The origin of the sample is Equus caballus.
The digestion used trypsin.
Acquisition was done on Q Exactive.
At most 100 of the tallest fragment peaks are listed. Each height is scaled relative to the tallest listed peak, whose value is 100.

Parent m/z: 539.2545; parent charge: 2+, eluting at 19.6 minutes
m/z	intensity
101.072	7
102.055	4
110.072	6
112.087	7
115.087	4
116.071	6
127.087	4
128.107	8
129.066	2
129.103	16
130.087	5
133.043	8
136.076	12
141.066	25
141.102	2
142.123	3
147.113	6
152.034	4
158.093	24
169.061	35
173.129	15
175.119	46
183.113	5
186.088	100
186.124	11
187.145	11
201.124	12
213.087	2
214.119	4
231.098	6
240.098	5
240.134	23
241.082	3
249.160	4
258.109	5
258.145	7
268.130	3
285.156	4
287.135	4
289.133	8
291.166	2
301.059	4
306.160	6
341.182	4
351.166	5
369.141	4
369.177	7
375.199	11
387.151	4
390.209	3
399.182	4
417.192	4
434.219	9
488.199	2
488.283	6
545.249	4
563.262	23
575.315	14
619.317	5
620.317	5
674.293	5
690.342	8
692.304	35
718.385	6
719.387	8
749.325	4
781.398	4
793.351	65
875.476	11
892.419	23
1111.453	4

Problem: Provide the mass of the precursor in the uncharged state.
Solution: Neutral mass = 2 × (m/z − 1.00728) = 1076.494 Da.

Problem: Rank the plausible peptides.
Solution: ANVTEEQMR (0.99)

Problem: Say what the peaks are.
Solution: {"186.088": "b2", "793.351": "y6", "175.119": "y1", "692.304": "y5", "169.061": "b2-NH3", "158.093": "a2", "892.419": "y7", "563.262": "y4", "173.129": "internal-VT-CO", "201.124": "internal-VT", "186.124": "internal-NV-CO", "434.219": "y3", "289.133": "y2-NH3", "101.072": "immonium Q", "112.087": "immonium R-NH3", "369.177": "b4-NH3", "306.160": "y2", "231.098": "internal-TE", "240.098": "internal-EQ-H2O", "674.293": "y5-H2O", "183.113": "internal-VT-H2O", "258.109": "internal-EQ", "285.156": "b3", "387.151": "internal-EEQ", "369.141": "internal-EEQ-H2O", "214.119": "internal-NV", "102.055": "immonium E", "545.249": "y4-H2O", "417.192": "y3-NH3", "268.130": "b3-NH3", "488.199": "internal-TEEQ", "213.087": "internal-TE-H2O"}

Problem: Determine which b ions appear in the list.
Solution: b2 and b3.

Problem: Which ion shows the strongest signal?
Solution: Assignment for m/z 186.088: b2, i.e. the first 2 residues (AN), charge 1+.

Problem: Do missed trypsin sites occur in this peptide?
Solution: Zero.